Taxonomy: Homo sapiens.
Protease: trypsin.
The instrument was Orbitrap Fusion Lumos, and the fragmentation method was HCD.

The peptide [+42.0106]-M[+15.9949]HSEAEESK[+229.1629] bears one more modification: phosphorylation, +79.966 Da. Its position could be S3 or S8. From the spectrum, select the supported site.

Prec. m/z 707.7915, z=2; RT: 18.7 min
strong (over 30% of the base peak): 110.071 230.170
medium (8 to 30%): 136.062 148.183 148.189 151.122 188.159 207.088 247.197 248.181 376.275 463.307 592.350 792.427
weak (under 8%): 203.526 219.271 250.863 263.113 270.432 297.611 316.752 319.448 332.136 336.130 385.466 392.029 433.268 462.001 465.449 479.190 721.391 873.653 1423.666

The modification is placed on S3, which gives [+42.0106]-M[+15.9949]HS[+79.9663]EAEESK[+229.1629]. Looking at y2 at 463.307, y3 at 592.350 and y5 at 792.427, the match is with S3, not with S8.

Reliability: confident, 99%
Marked peaks:
imm(H) 110.07
intact tag 230.17
b2-CH4SO 263.11
y1 376.28
y2 463.31
y3 592.35
y4 721.39
y5 792.43